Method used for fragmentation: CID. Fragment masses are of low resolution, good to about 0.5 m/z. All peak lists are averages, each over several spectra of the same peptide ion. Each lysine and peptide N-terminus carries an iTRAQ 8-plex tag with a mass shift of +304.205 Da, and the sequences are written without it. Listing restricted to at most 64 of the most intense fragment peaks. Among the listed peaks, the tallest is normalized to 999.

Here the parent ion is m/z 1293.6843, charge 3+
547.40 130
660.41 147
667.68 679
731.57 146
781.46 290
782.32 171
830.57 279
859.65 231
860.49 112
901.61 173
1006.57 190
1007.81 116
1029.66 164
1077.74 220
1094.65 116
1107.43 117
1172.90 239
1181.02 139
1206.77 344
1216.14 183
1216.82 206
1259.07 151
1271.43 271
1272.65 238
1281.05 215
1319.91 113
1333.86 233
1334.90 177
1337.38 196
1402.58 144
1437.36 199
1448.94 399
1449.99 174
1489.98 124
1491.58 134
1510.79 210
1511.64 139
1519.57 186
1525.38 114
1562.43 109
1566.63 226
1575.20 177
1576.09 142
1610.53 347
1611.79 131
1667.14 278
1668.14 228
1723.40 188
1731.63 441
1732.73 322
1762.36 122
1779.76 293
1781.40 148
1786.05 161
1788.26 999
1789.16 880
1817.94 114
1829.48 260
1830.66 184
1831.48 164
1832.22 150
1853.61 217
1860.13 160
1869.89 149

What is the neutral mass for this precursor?
First m/z − 1.00728, then × 3: 3878.031 Da.

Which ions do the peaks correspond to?
- b2, 547.40
- y9 2+, 667.68
- b4, 731.57
- y7, 830.57
- b5, 859.65
- b5 iso1, 860.49
- y8, 901.61
- b7, 1077.74
- y17 2+, 1107.43
- y18 2+, 1181.02
- b8, 1206.77
- b19 2+ or y19 2+, 1216.14
- y20 2+, 1281.05
- b9, 1319.91
- y9, 1333.86
- y9 iso1, 1334.90
- y21 2+, 1337.38
- y23 2+, 1437.36
- y10 or b10, 1448.94
- b21 2+, 1489.98
- y24 2+, 1510.79
- b22 2+, 1525.38
- y25 2+, 1575.20
- y26 2+, 1610.53
- y27 2+ or b12, 1667.14
- y28 2+, 1731.63

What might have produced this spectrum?
LELAQFAELEAFSQFSSDLDKATQNQLAR
Match probability: 99%

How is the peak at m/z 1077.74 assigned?
For m/z 1077.74, the assignment is b7: the first 7 residues (LELAQFA), charge 1+.

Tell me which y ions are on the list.
y7, y8, y9, y17, y18, y20, y21, y23, y24, y25, y26 and y28.

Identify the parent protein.
ATP synthase subunit alpha, chloroplastic (atpA, P56757), residues 385 to 413.

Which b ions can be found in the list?
b2, b4, b5, b7, b8, b9, b21 and b22.